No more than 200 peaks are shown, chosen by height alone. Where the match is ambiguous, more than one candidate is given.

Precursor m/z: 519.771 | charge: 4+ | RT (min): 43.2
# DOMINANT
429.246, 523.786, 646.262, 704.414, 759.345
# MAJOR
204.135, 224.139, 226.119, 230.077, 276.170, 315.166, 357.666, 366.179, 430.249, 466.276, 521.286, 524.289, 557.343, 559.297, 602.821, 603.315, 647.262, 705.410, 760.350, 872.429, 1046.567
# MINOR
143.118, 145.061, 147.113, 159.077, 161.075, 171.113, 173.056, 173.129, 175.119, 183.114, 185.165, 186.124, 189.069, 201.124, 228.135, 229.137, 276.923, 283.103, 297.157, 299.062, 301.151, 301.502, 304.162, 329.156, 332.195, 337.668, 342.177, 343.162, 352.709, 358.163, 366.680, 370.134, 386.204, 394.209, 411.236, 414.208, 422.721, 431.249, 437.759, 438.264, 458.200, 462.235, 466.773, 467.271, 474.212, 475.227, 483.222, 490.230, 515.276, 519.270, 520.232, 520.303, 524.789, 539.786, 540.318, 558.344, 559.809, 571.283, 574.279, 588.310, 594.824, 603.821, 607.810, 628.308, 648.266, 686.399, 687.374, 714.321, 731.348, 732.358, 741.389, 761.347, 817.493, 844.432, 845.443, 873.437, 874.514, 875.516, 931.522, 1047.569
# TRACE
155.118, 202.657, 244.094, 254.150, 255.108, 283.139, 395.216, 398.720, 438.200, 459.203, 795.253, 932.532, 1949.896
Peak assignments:
mz,ion
143.118,int. GI-CO
145.061,int. GD-CO
147.113,y1
159.077,int. SA
161.075,a2
171.113,int. GI
173.056,int. GD
173.129,int. LS-CO
183.114,int. LS-H2O
186.124,y2-H2O
189.069,b2
201.124,int. LS
204.135,y2
226.119,int. PQ
228.135,int. GGI
230.077,int. N[Deamidated]GG
244.094,int. AN[Deamidated]G
276.170,int. FK
283.139,int. PQG
315.166,y3-NH3
329.156,int. RGD
332.195,y3
343.162,int. N[Deamidated]GGI
352.709,y6++
411.236,y4-H2O
429.246,y4
430.249,y4 M+1
431.249,y4 M+2
437.759,y8++
438.264,y8++ M+1
458.200,int. ERGD
459.203,int. ERGD M+1
466.276,y9++
466.773,y9++ M+1
467.271,y9++ M+2
474.212,b4
523.786,y10++
524.289,y10++ M+1
524.789,y10++ M+2
540.318,y5-NH3
557.343,y5
558.344,y5 M+1
559.297,y11++
602.821,y12++
646.262,b6
647.262,b6 M+1
648.266,b6 M+2
704.414,y6
731.348,a7
732.358,a7 M+1
759.345,b7
760.350,b7 M+1
761.347,b7 M+2
817.493,y7
844.432,a8
872.429,b8
873.437,b8 M+1
874.514,y8
875.516,y8 M+1
1046.567,y10
1047.569,y10 M+1
Peptide call: GMERGDLLSAN[Deamidated]GGIFKPQGK, probability 99%
Elemental formula: C89H146N26O29S
Share of listed intensity explained: 69%
Bond coverage: 16 of 19
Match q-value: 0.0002
Taxon: Streptomyces peucetius
Measured neutral mass: 2075.055 Da
Residues the ladder does not order: G1-M2, E3-R4, G5-D6

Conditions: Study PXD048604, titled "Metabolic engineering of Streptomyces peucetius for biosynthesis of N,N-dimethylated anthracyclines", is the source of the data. The sample material stems from Streptomyces peucetius subsp. caesius. The sample was digested using trypsin. Fragmentation by HCD; spectra measured on Q Exactive HF.